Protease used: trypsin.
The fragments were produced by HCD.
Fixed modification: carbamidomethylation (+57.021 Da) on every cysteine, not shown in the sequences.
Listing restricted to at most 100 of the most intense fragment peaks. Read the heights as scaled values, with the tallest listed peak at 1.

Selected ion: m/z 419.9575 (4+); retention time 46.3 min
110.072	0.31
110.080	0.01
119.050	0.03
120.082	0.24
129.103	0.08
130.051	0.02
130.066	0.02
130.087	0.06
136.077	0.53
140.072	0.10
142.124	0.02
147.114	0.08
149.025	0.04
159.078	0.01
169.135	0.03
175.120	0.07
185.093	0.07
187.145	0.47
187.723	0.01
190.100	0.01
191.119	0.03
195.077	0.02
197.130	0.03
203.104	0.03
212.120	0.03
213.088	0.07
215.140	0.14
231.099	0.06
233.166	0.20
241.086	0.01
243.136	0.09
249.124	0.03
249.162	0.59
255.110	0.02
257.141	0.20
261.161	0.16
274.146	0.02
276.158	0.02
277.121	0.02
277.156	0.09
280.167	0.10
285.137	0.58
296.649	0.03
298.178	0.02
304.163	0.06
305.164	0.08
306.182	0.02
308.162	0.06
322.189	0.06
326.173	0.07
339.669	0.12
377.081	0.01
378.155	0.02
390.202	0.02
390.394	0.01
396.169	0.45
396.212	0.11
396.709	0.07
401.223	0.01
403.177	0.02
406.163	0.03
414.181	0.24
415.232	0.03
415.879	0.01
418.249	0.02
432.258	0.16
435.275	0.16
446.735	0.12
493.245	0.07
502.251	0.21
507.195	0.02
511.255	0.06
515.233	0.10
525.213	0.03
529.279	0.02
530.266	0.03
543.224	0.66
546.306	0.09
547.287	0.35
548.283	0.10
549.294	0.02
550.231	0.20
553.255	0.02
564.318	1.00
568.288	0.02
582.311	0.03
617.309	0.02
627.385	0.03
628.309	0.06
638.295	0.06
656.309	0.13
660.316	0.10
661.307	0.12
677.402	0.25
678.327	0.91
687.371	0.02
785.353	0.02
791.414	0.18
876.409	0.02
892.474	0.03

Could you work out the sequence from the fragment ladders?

From precursor m/z 419.9575 and charge 4+, the neutral mass comes to 1675.801 Da.

y series from the C-terminal end, starting value H2O + H+ (19.018):
y1 147.114: +128.096 = K
y2 276.158: +129.044 = E
y3 432.258: +156.100 = R
y4 547.287: +115.029 = D
y5 678.327: +131.040 = M
y6 791.414: +113.087 = L/I
From the last y ion up to MH+: 885.39 = an unresolved gap

b ions read from the N-terminal end; the starting point is a proton (1.007):
b2 285.137: +284.130 = maybe F + H; order not shown
b3 414.181: +129.044 = E
b4 543.224: +129.043 = E
b5 656.309: +113.085 = L/I
b6 785.353: +129.044 = E

The complement of y 791.414 lies 101.05 from b 785.353: T

These singly charged ions give only part of the sequence: [gap 284.130]EELETLMDREK. Each L may be isoleucine.

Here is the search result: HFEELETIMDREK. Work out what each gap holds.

284.130 = HF (calculated 284.127)
Calculated mass 1675.788 Da; observed 1675.801 Da.

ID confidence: high, 99%
Peak identities: 678.327 [y5], 543.224 [b4], 285.137 [b2], 187.145 [internal TI-CO], 396.169 [b3-H2O], 547.287 [y4], 110.072 [Imm-H], 120.082 [Imm-F], 414.181 [b3], 502.251 [y8-H2O^2+], 257.141 [a2], 791.414 [y6], 432.258 [y3], 215.140 [internal TI], 656.309 [b5], 339.669 [y5^2+], 446.735 [y7^2+], 661.307 [y5-NH3], 396.212 [y6^2+], 660.316 [y5-H2O], 243.136 [internal EL], 147.114 [y1], 129.103 [y1-H2O], 213.088 [internal ET-H2O], 231.099 [internal ET], 638.295 [b5-H2O], 511.255 [y8^2+], 130.087 [y1-NH3], 525.213 [b4-H2O], 406.163 [internal FEE], 415.232 [y3-NH3], 203.104 [internal ET-CO], 530.266 [y4-NH3], 249.124 [internal FE-CO], 197.130 [internal TI-H2O], 529.279 [y4-H2O], 277.121 [internal FE], 785.353 [b6], 403.177 [internal MDR], 276.158 [y2], 274.146 [y4^2+], 130.066 [y2-NH3^2+]